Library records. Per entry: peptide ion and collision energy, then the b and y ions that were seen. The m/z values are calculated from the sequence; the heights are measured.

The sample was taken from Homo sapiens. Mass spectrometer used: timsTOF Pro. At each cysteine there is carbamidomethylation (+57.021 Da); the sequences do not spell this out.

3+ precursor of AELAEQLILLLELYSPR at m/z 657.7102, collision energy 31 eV
272.172|100% = y2,522.267|86% = y4,755.393|73% = b7,877.478|83% = y7,990.562|65% = y8

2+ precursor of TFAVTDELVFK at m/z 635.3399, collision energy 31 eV
249.123|40% = b2,294.181|34% = y2,320.160|100% = b3,393.250|70% = y3,506.334|60% = y4,
520.277|86% = b5,635.304|77% = b6,635.376|47% = y5,750.403|76% = y6,764.346|18% = b7,
851.451|32% = y7,877.430|24% = b8,950.519|45% = y8,1021.556|52% = y9,1168.625|5% = y10

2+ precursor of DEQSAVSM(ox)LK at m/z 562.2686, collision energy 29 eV
245.077|52% = b2,260.197|87% = y2,373.135|82% = b3,407.232|64% = y3,460.167|44% = b4,
494.264|89% = y4,531.205|61% = b5,593.333|42% = y5,664.370|42% = y6,751.402|100% = y7,
879.460|46% = y8